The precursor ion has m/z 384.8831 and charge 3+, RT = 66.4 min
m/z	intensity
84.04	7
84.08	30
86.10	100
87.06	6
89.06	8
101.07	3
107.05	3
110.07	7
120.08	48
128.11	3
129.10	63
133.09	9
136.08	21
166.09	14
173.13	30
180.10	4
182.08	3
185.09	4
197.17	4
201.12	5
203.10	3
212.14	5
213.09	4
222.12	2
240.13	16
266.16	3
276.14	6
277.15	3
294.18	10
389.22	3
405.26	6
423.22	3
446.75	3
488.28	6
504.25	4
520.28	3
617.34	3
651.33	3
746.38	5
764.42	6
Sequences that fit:
- IM[Oxidation]KIDIEKF (0.99)
Modifications: oxidation on M2
Formula: C53H89N11O15S
Calculated monoisotopic mass: 1151.6260 Da
Precursor mass error: +1.2 ppm
Explained intensity: 53%
Organism: Homo sapiens
Observed mass: 1151.627 Da
Order not shown by the fragments: M2-K3
Interpreted peaks: 166.09 (y1) | 294.18 (y2) | 423.22 (y3) | 651.33 (y5) | 764.42 (y6) | 520.28 (y8^2+) | 389.22 (b3) | 617.34 (b5) | 277.15 (y2-NH3) | 488.28 (y8-CH4SO^2+) | 276.14 (int M[Oxidation]K) | 504.25 (int M[Oxidation]KID) | 84.04 (immonium E-H2O) | 84.08 (immonium K-NH3) | 86.10 (immonium L/I) | 120.08 (immonium F)

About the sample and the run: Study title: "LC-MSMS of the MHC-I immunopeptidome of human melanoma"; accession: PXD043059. The biological source of the sample is Homo sapiens. Conditions of this sample: extract: MHC class I immunoprecipitated peptides. Enzyme field: none; sample not digested. The data come from orbitrap.